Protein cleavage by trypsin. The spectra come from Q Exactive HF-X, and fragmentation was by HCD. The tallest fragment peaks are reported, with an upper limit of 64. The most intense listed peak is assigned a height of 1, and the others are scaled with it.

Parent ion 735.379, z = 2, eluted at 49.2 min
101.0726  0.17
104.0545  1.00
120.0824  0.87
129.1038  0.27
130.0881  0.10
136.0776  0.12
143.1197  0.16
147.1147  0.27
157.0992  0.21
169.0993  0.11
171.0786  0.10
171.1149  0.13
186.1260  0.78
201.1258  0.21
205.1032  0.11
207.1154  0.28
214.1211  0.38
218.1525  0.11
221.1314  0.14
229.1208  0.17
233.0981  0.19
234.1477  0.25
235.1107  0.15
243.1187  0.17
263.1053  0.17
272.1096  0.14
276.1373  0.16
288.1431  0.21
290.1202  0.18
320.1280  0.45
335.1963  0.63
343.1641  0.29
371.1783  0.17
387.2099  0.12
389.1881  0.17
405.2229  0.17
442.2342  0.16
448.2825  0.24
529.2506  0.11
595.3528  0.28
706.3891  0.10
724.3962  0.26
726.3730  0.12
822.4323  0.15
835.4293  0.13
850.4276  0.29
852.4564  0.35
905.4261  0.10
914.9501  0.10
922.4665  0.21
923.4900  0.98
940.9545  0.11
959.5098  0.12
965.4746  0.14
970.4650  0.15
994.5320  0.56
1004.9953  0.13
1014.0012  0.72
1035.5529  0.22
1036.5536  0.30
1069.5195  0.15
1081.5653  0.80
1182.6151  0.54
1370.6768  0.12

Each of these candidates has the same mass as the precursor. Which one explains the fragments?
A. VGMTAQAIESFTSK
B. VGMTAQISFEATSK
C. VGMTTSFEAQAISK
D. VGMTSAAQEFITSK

Candidate D. Match counts for b and y ions: 9 for A, 9 for B, 8 for C and 15 for D.

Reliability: confident
Fragment annotation:
147.1147	y1
234.1477	y2
335.1963	y3
448.2825	y4
595.3528	y5
724.3962	y6
852.4564	y7
923.4900	y8
994.5320	y9
1081.5653	y10
1182.6151	y11
1370.6768	y13
157.0992	b2
288.1431	b3
389.1881	b4
130.0881	y1-NH3
706.3891	y6-H2O
835.4293	y7-NH3
371.1783	b4-H2O
529.2506	b6-H2O
129.1038	a2
726.3730	precursor-H2O^2+
205.1032	internal MT-CO
233.0981	internal MT
272.1096	internal GMT-H2O
290.1202	internal GMT
101.0726	imm. Q
104.0545	imm. M
120.0824	imm. F